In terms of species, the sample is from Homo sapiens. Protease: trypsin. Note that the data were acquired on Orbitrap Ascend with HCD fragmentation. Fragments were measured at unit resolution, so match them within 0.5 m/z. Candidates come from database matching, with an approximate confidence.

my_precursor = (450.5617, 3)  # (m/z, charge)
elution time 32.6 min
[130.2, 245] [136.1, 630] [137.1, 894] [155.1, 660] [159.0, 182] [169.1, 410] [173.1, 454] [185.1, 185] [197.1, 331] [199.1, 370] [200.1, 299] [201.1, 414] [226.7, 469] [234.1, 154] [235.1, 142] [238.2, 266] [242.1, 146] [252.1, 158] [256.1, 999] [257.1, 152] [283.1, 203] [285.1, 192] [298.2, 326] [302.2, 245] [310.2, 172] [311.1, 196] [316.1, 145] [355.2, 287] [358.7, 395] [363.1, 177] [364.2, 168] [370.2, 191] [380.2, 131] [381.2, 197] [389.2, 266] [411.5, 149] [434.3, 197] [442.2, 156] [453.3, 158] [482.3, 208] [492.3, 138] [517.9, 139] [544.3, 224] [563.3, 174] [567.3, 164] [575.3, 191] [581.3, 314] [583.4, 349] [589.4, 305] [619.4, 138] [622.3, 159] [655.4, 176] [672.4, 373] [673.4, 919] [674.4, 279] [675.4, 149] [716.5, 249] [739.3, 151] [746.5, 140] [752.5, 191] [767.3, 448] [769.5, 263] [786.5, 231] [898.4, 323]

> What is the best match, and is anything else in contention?
AEDK(+8)EWMPVTK(+8)
Posterior probability: 99%

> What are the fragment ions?
256.1 y2, 137.1 y1-H2O, 155.1 y1, 226.7 b4²⁺ or y4²⁺, 173.1 a2, 767.3 b6, 201.1 b2, 583.4 y5, 898.4 y7, 581.3 b5, 589.4 b10-H2O²⁺, 355.2 y3, 238.2 y2-H2O, 769.5 y6, 434.3 y4-H2O or b4-H2O, 575.3 y9²⁺, 159.0 Imm-W, 563.3 b5-H2O, 316.1 b3, 517.9 y8²⁺

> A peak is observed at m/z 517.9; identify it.
m/z 517.9, ion y8²⁺, the last 8 residues (KEWMPVTK), charge 2+.